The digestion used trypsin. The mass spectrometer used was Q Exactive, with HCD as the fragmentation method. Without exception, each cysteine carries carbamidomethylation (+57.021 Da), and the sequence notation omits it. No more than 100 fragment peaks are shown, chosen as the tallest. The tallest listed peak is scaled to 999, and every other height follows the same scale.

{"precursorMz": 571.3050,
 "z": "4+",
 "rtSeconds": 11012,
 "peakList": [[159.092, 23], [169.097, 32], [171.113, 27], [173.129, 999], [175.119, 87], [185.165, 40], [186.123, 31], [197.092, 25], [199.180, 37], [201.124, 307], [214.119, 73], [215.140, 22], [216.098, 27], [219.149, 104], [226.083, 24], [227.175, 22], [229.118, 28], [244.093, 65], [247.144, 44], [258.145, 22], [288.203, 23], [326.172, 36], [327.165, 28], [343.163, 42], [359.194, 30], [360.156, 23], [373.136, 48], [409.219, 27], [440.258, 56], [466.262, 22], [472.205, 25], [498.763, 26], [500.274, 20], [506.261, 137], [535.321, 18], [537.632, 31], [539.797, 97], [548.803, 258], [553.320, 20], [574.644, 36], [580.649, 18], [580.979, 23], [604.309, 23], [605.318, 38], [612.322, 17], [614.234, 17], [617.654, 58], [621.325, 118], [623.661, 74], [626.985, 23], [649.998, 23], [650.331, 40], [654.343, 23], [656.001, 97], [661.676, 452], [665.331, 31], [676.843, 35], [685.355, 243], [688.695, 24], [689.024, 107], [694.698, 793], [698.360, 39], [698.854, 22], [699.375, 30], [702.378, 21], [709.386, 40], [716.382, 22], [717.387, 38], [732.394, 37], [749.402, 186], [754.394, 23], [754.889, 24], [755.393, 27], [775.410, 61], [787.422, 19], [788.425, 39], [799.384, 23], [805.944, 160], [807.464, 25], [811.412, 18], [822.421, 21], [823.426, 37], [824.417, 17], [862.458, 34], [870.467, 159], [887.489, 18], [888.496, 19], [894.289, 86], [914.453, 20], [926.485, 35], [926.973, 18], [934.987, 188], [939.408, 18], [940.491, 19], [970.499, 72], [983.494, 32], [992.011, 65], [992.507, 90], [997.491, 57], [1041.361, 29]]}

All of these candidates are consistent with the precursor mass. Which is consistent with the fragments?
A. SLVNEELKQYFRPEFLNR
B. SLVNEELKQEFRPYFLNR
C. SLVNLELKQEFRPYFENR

Answer: A, SLVNEELKQYFRPEFLNR.

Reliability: 99%
Fragment matches:
ion	m/z
y1	175.119
y6	775.410
y7²⁺	466.262
y8²⁺	539.797
y9²⁺	621.325
y10²⁺	685.355
y11²⁺	749.402
y12²⁺	805.944
y12³⁺	537.632
y13²⁺	870.467
y13³⁺	580.649
y14²⁺	934.987
y14³⁺	623.661
y15²⁺	992.011
y15³⁺	661.676
y16³⁺	694.698
y17³⁺	732.394
b2	201.124
b12²⁺	754.394
y9-H2O²⁺	612.322
y10-NH3²⁺	676.843
y15-NH3²⁺	983.494
a2	173.129
VN-CO internal	186.123
VN internal	214.119
NE-CO internal	216.098
NE-H2O internal	226.083
NE internal	244.093
VNE internal	343.163
NEE internal	373.136
VNEE internal	472.205
EELK internal	500.274
y13³⁺ iso1	580.979
y15²⁺ iso1	992.507